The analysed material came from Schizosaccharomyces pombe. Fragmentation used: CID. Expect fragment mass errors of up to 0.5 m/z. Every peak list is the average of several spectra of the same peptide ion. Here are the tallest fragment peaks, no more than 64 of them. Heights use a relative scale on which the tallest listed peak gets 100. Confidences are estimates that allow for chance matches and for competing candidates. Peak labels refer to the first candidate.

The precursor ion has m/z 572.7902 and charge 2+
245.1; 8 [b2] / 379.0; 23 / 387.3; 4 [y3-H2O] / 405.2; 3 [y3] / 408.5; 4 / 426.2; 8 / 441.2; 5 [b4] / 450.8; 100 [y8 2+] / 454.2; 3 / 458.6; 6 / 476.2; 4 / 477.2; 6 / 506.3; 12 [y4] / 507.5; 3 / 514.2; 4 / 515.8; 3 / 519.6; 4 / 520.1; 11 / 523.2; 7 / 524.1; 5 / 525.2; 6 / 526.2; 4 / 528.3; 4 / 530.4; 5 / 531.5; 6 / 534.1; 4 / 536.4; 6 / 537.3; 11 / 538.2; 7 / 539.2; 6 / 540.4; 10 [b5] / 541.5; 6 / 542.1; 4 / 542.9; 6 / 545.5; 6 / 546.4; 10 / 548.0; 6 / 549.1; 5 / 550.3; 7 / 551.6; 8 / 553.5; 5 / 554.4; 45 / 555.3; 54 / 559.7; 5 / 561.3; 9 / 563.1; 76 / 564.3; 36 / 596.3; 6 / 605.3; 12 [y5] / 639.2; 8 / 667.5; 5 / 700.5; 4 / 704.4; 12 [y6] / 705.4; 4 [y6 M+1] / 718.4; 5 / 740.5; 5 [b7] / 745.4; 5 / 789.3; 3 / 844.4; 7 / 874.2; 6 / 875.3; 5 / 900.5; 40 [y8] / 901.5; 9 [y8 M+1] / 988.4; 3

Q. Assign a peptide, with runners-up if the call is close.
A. DEPVVVTEEK, 0.99